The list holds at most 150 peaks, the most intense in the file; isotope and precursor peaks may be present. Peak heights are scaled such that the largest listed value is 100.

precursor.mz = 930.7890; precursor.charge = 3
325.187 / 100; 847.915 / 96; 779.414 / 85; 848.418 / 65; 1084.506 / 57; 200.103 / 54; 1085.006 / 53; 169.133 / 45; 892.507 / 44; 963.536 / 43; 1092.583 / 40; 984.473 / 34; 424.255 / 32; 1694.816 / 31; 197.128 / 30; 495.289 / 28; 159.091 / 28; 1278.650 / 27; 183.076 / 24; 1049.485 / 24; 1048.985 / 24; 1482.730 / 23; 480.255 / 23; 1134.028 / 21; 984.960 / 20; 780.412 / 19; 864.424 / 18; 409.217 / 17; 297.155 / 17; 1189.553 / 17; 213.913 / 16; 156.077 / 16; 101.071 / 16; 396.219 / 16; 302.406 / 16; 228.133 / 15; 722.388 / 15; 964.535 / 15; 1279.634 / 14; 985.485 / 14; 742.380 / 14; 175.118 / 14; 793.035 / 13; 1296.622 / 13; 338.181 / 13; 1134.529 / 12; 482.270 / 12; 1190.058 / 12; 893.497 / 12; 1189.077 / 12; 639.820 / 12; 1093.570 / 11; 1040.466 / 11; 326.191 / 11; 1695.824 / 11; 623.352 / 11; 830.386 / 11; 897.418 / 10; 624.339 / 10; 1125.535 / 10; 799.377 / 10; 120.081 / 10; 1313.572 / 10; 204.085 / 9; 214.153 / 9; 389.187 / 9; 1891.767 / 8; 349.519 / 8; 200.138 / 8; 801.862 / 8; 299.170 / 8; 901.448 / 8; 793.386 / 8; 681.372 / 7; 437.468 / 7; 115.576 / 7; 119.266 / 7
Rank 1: AQPVQVAEGSEPDGFWEALGGK[Carbamidomethyl]AAYR (75%)
Neutral mass: 2789.345 Da
Annotation:
imm(Q): 101.071
imm(F): 120.081
imm(W): 159.091
int PV-CO: 169.133
y1: 175.118
b2-NH3: 183.076
int PV: 197.128
b2: 200.103
int VQ-CO: 200.138
int VQ: 228.133
b3: 297.155
int QVA: 299.170
int QPV: 325.187
int QPV isotope: 326.191
y2: 338.181
b4: 396.219
y3: 409.217
int PVQV: 424.255
y4: 480.255
y9²⁺: 482.270
int PVQVA: 495.289
b6: 623.352
y11²⁺: 639.820
y6: 722.388
y7: 779.414
y7 isotope: 780.412
y14²⁺: 799.377
y15²⁺: 847.915
y15²⁺ isotope: 848.418
y24³⁺: 864.424
y8: 892.507
y9: 963.536
y9 isotope: 964.535
y18²⁺: 984.473
y19-NH3²⁺: 1040.466
y19²⁺: 1048.985
y19²⁺ isotope: 1049.485
y20²⁺: 1084.506
y20²⁺ isotope: 1085.006
y10: 1092.583
y21-NH3²⁺: 1125.535
y21²⁺: 1134.028
y21²⁺ isotope: 1134.529
y22-H2O²⁺: 1189.077
y22-NH3²⁺: 1189.553
y22-NH3²⁺ isotope: 1190.058
y11: 1278.650
y13: 1482.730
y15: 1694.816
y15 isotope: 1695.824

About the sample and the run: Sample: Homo sapiens. The sample: material: synovial fluid; clinical group: knee osteoarthritis. Protease: trypsin. Instrument: Q Exactive HF-X, HCD.